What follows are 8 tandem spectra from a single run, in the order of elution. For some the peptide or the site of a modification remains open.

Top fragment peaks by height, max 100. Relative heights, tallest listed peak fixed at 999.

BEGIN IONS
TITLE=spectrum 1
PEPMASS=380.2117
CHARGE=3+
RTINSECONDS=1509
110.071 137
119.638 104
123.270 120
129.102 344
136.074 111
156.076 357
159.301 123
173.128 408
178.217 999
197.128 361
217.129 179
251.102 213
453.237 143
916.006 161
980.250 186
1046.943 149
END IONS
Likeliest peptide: no peptide assigned

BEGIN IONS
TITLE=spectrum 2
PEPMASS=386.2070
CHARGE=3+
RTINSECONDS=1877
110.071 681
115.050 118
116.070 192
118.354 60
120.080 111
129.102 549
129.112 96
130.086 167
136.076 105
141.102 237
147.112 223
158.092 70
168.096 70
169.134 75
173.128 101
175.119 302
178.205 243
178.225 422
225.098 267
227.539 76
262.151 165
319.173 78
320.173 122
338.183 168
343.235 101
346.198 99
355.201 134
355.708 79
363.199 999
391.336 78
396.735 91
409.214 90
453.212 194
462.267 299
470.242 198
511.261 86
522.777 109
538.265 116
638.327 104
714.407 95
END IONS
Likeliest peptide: HSIDK[+114.0429]VTSR (very strong)
Share of listed intensity explained: 43%
Bond coverage: 7 of 8
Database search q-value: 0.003
Peak labels:
110.07,immonium H
158.09,y_1-NH3
175.12,y_1
225.10,b_2
262.15,y_2
320.17,b_3-H2O
338.18,b_3
363.20,y_3
453.21,b_4
462.27,y_4

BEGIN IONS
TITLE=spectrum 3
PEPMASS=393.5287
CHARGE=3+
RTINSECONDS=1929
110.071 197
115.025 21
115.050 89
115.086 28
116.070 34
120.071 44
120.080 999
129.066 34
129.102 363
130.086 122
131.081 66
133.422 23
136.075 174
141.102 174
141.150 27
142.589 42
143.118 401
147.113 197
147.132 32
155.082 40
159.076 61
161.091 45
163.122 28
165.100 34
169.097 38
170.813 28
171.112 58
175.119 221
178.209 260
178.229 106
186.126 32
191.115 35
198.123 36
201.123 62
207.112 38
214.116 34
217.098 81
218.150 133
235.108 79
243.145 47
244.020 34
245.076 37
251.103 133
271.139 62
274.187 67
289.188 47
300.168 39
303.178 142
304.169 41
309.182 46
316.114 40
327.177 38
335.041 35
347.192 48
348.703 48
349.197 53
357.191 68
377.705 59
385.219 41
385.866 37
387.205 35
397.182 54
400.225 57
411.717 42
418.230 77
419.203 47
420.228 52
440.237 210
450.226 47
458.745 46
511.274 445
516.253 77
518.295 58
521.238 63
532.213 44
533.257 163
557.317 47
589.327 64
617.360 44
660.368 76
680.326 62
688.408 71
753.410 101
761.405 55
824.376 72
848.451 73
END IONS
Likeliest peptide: FDYK[+114.0429]AHQR (very strong)
Share of listed intensity explained: 36%
Bond coverage: 7 of 7
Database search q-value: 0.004
Peak labels:
110.07,immonium H
120.08,immonium F
136.08,immonium Y
175.12,y_1
235.11,a_2
303.18,y_2
440.24,y_3
450.23,y_6-NH3^2+
458.75,y_6^2+
511.27,y_4
516.25,y_7^2+
521.24,DYK[+114.0429] internal
753.41,y_5

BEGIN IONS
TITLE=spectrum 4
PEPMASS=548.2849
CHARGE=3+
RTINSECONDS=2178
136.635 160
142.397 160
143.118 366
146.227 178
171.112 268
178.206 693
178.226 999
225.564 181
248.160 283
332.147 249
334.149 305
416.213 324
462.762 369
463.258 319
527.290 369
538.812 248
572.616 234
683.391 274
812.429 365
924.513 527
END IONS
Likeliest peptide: RIQEVGEPSKEEK[+114.0429] (weak) or RIQEVGEPSK[+114.0429]EEK (very weak)
Peak labels (top candidate):
416.21,y_6^2+
527.29,b_4
683.39,b_6
812.43,b_7

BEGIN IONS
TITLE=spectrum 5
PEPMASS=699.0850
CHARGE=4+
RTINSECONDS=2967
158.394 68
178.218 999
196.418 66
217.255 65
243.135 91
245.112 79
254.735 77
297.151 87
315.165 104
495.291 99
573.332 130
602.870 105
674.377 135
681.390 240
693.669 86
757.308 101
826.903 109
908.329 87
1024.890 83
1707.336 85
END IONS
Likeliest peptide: no confident match

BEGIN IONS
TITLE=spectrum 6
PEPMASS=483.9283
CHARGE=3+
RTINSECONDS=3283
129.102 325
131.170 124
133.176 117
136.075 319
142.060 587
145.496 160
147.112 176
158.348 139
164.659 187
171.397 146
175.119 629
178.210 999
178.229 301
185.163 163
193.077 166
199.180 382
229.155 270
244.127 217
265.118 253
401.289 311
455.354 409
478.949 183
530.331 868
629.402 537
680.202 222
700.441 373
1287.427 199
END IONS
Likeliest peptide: EYSQK[+114.0429]AVEILR (strong)
Share of listed intensity explained: 38%
Bond coverage: 5 of 10
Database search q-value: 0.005
Peak labels:
136.08,immonium Y
175.12,y_1
265.12,a_2
401.29,y_3
530.33,y_4
629.40,y_5
700.44,y_6

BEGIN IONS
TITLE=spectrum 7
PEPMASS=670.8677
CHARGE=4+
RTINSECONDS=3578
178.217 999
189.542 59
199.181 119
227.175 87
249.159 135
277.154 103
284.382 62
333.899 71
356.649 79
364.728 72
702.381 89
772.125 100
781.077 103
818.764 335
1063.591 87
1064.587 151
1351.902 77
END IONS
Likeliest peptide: no peptide assigned

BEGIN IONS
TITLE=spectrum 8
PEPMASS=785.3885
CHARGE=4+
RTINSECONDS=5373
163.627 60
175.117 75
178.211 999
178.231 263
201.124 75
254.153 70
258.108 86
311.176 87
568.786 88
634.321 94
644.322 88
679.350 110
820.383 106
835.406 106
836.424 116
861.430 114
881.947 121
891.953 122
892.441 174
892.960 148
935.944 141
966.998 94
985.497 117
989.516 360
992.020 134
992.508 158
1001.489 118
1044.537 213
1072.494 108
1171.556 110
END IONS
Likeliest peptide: EQNGDVK[+114.0429]EAASILQELQVETYGSMEKK (strong)
Share of listed intensity explained: 17%
Bond coverage: 7 of 26
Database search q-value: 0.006
Peak labels:
258.11,b_2
679.35,y_6
835.41,y_14^2+
891.95,y_15^2+
992.02,y_17^2+
1072.49,y_9
1171.56,y_10

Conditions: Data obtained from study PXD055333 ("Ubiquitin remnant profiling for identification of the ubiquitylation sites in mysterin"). Organism(s): Homo sapiens. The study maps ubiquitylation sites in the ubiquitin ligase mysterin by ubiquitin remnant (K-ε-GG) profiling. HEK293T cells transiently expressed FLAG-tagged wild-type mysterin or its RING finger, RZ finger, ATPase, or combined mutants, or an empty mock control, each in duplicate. The sample: strain: HEK293T; material: cells; genotype: mysterin wild type overexpression; extract: K-ε-GG ubiquitin remnant peptide enrichment. Digestion of the proteins employed trypsin. MS2 spectra: HCD, acquired on Orbitrap Fusion Lumos.